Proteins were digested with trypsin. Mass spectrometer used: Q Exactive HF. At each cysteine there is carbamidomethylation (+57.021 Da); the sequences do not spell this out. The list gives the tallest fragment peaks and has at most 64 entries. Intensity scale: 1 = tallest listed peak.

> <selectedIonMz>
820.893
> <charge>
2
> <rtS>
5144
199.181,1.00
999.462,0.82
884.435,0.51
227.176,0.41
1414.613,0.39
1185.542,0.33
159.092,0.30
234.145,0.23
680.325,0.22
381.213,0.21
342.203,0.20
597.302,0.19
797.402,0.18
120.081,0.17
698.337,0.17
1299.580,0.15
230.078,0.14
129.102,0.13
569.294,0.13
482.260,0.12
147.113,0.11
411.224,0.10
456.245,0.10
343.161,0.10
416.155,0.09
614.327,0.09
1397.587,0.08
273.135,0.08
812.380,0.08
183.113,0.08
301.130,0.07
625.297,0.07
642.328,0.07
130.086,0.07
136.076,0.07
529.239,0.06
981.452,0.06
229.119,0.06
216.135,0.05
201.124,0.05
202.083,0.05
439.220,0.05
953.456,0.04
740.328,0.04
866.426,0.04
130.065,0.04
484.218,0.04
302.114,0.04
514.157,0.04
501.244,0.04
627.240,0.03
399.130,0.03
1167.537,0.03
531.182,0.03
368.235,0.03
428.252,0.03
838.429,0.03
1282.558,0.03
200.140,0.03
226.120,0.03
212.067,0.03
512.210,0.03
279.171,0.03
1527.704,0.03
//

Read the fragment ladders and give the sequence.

Neutral mass 1639.771 Da (precursor m/z 820.893, 2+).

Reading the y ions from the C-terminus, with water plus a proton (19.018) as the start:
y1 147.113: +128.095 = K
y2 234.145: +87.032 = S
y3 381.213: +147.068 = F
y4 482.260: +101.047 = T
y5 569.294: +87.034 = S
y6 698.337: +129.043 = tentatively E
y7 797.402: +99.065 = V
y8 884.435: +87.033 = S
y9 999.462: +115.027 = D
y10 1185.542: +186.080 = W
y11 1299.580: +114.038 = N
y12 1414.613: +115.033 = D
y13 1527.704: +113.091 = L/I
Gap from the last y ion to MH+: 113.07 = L/I

In the b series, reading runs from the N-terminus and begins at a proton (1.007):
b2 227.176: +226.169 = tentatively L/I + L/I
b3 342.203: +115.027 = D
b4 456.245: +114.042 = N
b5 642.328: +186.083 = W

The steps fix LLDNWDSV(129.043 Da)STFSK, where a mass stands for residues that they leave open. Any L could be I.

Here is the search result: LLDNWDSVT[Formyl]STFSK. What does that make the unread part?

129.043 Da is T[Formyl], whose residues add up to 129.043.
Peptide mass: 1639.773 Da (calculated).

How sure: probable
Peak assignments: 199.18 (a2), 999.46 (y9), 884.44 (y8), 227.18 (b2), 1414.61 (y12), 1185.54 (y10), 159.09 (imm. W), 234.15 (y2), 680.33 (y6-H2O), 381.21 (y3), 342.20 (b3), 797.40 (y7), 120.08 (imm. F), 698.34 (y6), 1299.58 (y11), 230.08 (DN internal), 129.10 (y1-H2O), 569.29 (y5), 482.26 (y4), 147.11 (y1), 456.25 (b4), 343.16 (LDN internal), 416.16 (DNW internal), 614.33 (a5), 1397.59 (y12-NH3), 273.14 (NW-CO internal), 812.38 (parent-NH3²⁺), 301.13 (NW internal), 625.30 (b5-NH3), 642.33 (b5), 130.09 (y1-NH3), 529.24 (LDNW internal), 981.45 (y9-H2O), 229.12 (LD internal), 216.14 (y2-H2O), 201.12 (LD-CO internal), 202.08 (DN-CO internal), 439.22 (b4-NH3), 740.33 (b6-NH3), 866.43 (y8-H2O), 302.11 (WD internal), 1167.54 (y10-H2O), 531.18 (DNWD internal), 428.25 (a4), 1282.56 (y11-NH3), 1527.70 (y13)